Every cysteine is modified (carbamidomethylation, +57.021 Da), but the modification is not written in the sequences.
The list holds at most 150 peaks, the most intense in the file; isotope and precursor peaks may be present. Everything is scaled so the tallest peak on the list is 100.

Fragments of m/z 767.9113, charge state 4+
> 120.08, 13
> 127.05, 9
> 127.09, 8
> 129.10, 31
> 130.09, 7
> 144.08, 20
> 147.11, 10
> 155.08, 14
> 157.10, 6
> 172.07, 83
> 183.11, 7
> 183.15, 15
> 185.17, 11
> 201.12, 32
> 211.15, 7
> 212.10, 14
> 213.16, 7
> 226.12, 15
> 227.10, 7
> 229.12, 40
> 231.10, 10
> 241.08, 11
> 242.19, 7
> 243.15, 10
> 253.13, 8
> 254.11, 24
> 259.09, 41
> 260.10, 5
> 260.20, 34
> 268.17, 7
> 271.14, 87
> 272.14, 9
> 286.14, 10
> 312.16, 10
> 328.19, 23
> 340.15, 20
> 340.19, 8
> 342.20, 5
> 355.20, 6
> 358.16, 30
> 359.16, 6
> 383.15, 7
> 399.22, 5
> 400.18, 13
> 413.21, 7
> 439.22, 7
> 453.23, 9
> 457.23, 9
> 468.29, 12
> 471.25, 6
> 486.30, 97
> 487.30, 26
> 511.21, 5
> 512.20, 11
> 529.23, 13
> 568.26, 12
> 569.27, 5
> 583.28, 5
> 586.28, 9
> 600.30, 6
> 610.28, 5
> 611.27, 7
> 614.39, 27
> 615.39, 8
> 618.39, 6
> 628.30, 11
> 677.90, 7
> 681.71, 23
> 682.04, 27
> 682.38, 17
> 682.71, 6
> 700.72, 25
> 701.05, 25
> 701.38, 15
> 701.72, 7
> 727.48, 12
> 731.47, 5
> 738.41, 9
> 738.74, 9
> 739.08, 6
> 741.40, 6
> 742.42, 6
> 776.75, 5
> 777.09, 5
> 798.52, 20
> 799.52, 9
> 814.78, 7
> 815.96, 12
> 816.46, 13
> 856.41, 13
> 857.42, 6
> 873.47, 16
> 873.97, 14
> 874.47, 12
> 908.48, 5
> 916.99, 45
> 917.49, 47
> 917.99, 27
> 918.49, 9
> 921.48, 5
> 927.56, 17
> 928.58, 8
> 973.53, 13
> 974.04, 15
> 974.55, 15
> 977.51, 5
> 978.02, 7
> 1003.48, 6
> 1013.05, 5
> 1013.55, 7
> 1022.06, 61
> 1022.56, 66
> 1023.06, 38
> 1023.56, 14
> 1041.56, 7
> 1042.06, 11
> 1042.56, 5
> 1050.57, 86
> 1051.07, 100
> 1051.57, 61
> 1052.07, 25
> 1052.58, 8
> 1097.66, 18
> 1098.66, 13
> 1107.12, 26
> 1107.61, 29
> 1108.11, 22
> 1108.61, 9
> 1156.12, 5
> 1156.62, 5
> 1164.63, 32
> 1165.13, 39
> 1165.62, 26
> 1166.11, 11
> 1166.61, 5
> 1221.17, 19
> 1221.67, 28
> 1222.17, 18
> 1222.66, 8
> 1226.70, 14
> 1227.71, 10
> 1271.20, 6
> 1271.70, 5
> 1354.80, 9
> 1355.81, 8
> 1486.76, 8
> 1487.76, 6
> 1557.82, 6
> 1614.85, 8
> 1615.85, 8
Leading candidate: NGVEEVLDLGPLSDFEKEGLEALKPELK (0.99)
Explained intensity: 90%
Backbone bonds with an ion: 24 of 27
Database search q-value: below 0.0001
Order not shown by the fragments: N1-G2, G19-L20, P25-E26
Ions assigned: 120.08 -> immonium F, 127.09 -> internal GP-CO, 129.10 -> y1-H2O, 130.09 -> y1-NH3, 144.08 -> a2, 147.11 -> y1, 155.08 -> internal GP, 157.10 -> internal GV, 172.07 -> b2, 183.11 -> internal LS-H2O, 183.15 -> internal PL-CO, 185.17 -> internal VL-CO, 201.12 -> internal LS, 211.15 -> internal PL, 213.16 -> internal VL, 227.10 -> internal PE, 229.12 -> internal VE, 231.10 -> internal EE-CO, 241.08 -> internal EE-H2O, 242.19 -> y2-H2O, 243.15 -> a3, 253.13 -> b3-H2O, 254.11 -> b3-NH3, 259.09 -> internal EE, 260.10 -> internal EE iso1, 260.20 -> y2, 268.17 -> internal LGP, 271.14 -> b3, 272.14 -> b3 iso1, 286.14 -> internal GVE, 328.19 -> internal VLD, 340.15 -> internal VEE-H2O, 340.19 -> internal PEL, 342.20 -> internal EVL, 358.16 -> internal VEE, 359.16 -> internal VEE iso1, 399.22 -> internal LDLG, 400.18 -> b4, 413.21 -> internal PLSD, 457.23 -> internal VEEV, 468.29 -> y4-H2O, 471.25 -> internal EEVL, 486.30 -> y4, 487.30 -> y4 iso1, 511.21 -> b5-H2O, 512.20 -> b5-NH3, 529.23 -> b5, 610.28 -> b6-H2O, 611.27 -> b6-NH3, 614.39 -> y5, 615.39 -> y5 iso1, 628.30 -> b6, 677.90 -> y12 2+, 681.71 -> y18 3+, 682.04 -> y18 3+ iso1, 682.38 -> y18 3+ iso2, 682.71 -> y18 3+ iso3, 700.72 -> y19 3+, 701.05 -> y19 3+ iso1, 701.38 -> y19 3+ iso2, 701.72 -> y19 3+ iso3, 727.48 -> y6, 738.41 -> y20 3+, 738.74 -> y20 3+ iso1, 739.08 -> y20 3+ iso2, 742.42 -> y13 2+, 776.75 -> y21 3+, 777.09 -> y21 3+ iso1, 798.52 -> y7, 799.52 -> y7 iso1, 815.96 -> y14 2+, 816.46 -> y14 2+ iso1, 856.41 -> b8, 857.42 -> b8 iso1, 873.47 -> y15 2+, 873.97 -> y15 2+ iso1, 874.47 -> y15 2+ iso2, 908.48 -> y16-NH3 2+, 916.99 -> y16 2+, 917.49 -> y16 2+ iso1, 917.99 -> y16 2+ iso2, 918.49 -> y16 2+ iso3, 927.56 -> y8, 973.53 -> y17 2+, 974.04 -> y17 2+ iso1, 1013.05 -> y18-H2O 2+, 1013.55 -> y18-H2O 2+ iso1, 1022.06 -> y18 2+, 1022.56 -> y18 2+ iso1, 1023.06 -> y18 2+ iso2, 1023.56 -> y18 2+ iso3, 1041.56 -> y19-H2O 2+, 1042.06 -> y19-NH3 2+, 1042.56 -> y19-NH3 2+ iso1, 1050.57 -> y19 2+, 1051.07 -> y19 2+ iso1, 1051.57 -> y19 2+ iso2, 1052.07 -> y19 2+ iso3, 1097.66 -> y10, 1098.66 -> y10 iso1, 1107.12 -> y20 2+, 1107.61 -> y20 2+ iso1, 1108.11 -> y20 2+ iso2, 1108.61 -> y20 2+ iso3, 1164.63 -> y21 2+, 1165.13 -> y21 2+ iso1, 1165.62 -> y21 2+ iso2, 1166.11 -> y21 2+ iso3, 1221.17 -> y22 2+, 1221.67 -> y22 2+ iso1, 1222.17 -> y22 2+ iso2, 1222.66 -> y22 2+ iso3, 1226.70 -> y11, 1227.71 -> y11 iso1, 1354.80 -> y12, 1355.81 -> y12 iso1

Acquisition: The sample comes from Arabidopsis thaliana. Experimental condition: strain: Col-0; genotype: wild type; material: seedlings (cotyledons); treatment: none (no lincomycin); time: 6 days after sowing; extract: soluble protein fraction. Protease: trypsin. The peptides were measured on Q Exactive.